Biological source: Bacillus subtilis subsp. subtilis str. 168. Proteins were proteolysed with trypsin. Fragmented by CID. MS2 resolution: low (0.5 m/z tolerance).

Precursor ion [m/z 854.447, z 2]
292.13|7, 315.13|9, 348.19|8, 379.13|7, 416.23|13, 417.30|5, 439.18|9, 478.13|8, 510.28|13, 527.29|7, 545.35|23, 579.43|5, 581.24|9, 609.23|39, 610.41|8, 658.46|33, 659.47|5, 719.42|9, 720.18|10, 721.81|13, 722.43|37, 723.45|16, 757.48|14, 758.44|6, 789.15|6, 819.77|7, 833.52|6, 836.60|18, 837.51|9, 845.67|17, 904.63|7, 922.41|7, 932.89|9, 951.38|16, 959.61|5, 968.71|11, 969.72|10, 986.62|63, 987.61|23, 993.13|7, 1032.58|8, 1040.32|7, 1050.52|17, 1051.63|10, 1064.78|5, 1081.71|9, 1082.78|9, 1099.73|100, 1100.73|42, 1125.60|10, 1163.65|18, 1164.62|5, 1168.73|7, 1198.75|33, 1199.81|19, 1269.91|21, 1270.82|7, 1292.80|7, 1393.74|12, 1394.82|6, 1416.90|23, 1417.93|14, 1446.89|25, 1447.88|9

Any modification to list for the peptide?
Yes. On the peptide: carbamidomethylation on C2.

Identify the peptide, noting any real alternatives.
1. MC(cam)FAVLQTVIETAPK, 99%

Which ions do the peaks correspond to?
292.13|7 [b2], 315.13|9 [y3], 348.19|8 [none], 379.13|7 [none], 416.23|13 [y4], 417.30|5 [y4 iso1], 439.18|9 [b3], 478.13|8 [none], 510.28|13 [b4], 527.29|7 [y5-18], 545.35|23 [y5], 579.43|5 [none], 581.24|9 [a5], 609.23|39 [b5], 610.41|8 [b5 iso1], 658.46|33 [y6], 659.47|5 [y6 iso1], 719.42|9 [none], 720.18|10 [none], 721.81|13 [none], 722.43|37 [b6], 723.45|16 [b6 iso1], 757.48|14 [y7], 758.44|6 [y7 iso1], 789.15|6 [y14^2], 819.77|7 [none], 833.52|6 [b7-17], 836.60|18 [none], 837.51|9 [none], 845.67|17 [precursor-18^2], 904.63|7 [none], 922.41|7 [none], 932.89|9 [none], 951.38|16 [b8], 959.61|5 [none], 968.71|11 [none], 969.72|10 [none], 986.62|63 [y9], 987.61|23 [y9 iso1], 993.13|7 [none], 1032.58|8 [b9-18], 1040.32|7 [none], 1050.52|17 [b9], 1051.63|10 [b9 iso1], 1064.78|5 [none], 1081.71|9 [y10-18], 1082.78|9 [none], 1099.73|100 [y10], 1100.73|42 [y10 iso1], 1125.60|10 [none], 1163.65|18 [b10], 1164.62|5 [b10 iso1], 1168.73|7 [none], 1198.75|33 [y11], 1199.81|19 [y11 iso1], 1269.91|21 [y12], 1270.82|7 [y12 iso1], 1292.80|7 [b11], 1393.74|12 [b12], 1394.82|6 [b12 iso1], 1416.90|23 [y13], 1417.93|14 [y13 iso1], 1446.89|25 [none], 1447.88|9 [none]

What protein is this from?
Probable NADH-dependent butanol dehydrogenase 2 (yugK, O05240), residues 216 to 230.